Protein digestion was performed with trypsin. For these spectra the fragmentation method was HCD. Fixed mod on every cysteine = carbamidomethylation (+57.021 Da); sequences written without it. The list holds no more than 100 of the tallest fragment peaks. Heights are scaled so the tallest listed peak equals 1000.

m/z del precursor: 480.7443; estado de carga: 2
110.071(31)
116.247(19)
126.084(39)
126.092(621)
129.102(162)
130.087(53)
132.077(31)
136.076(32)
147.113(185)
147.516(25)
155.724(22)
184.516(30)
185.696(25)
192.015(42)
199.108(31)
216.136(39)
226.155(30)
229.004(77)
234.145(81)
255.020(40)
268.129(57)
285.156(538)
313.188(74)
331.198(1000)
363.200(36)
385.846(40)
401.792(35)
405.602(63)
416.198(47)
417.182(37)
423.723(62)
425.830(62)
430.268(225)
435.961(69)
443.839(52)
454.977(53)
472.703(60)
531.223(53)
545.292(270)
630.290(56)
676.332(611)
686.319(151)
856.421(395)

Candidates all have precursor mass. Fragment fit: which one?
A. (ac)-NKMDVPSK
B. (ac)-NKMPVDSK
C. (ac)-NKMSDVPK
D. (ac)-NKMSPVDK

Option: A; peptide: (ac)-NKMDVPSK. b and y ions that find a matching peak: 10 for A, 6 for B, 5 for C and 5 for D.

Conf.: 98%
Peak annotations:
147.113  y1
234.145  y2
331.198  y3
430.268  y4
545.292  y5
676.332  y6
285.156  b2
416.198  b3
531.223  b4
630.290  b5
129.102  y1-H2O
130.087  y1-NH3
216.136  y2-H2O
313.188  y3-H2O
268.129  b2-NH3